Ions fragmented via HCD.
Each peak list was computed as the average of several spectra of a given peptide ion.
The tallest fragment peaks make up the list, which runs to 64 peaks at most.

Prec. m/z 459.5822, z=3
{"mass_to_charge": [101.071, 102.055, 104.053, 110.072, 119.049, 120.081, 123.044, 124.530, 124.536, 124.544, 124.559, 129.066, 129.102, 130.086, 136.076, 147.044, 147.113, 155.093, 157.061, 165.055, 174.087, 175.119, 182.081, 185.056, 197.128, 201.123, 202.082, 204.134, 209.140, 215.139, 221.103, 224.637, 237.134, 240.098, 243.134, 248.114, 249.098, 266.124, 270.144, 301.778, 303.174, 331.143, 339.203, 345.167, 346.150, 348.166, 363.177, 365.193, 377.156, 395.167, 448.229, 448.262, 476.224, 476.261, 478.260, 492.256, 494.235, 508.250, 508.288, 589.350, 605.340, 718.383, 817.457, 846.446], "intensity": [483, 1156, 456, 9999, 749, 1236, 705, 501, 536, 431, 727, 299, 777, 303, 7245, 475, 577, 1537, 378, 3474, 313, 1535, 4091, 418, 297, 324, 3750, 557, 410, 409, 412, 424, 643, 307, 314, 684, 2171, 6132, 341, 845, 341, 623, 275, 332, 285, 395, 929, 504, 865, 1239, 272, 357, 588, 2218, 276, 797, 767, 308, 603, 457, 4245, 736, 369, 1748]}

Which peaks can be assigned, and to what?
  182.081 y1 +Y
  266.124 b2 +HQ
  363.177 b3 +P
  476.261 b4 +L
  589.350 b5 +L
  718.383 b6 +E
  846.446 b7 +Q
  492.256 b8²⁺ +H
  248.114 b2-H2O
  249.098 b2-NH3
  124.559 b2-H2O²⁺
  345.167 b3-H2O
  346.150 b3-NH3
  448.262 a4
  209.140 internal HV-CO
  215.139 internal LE-CO
  237.134 internal HV
  243.134 internal LE
  339.203 internal QPL
  365.193 internal QHV
  377.156 internal EQH-H2O
  395.167 internal EQH
  494.235 internal EQHV
  508.250 internal LEQH
  101.071 Q immonium
  102.055 E immonium
  110.072 H immonium
  136.076 Y immonium

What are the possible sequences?
HQPLLEQHVLY 99%

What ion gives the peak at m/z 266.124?
The peak at m/z 266.124 belongs to b2, i.e. the first 2 residues (HQ), charge 1+.

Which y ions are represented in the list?
y1.

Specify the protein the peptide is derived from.
Methylglyoxal synthase (mgsA, P0A731), residues 33 to 43.

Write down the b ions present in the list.
b2, b3, b4, b5, b6, b7 and b8.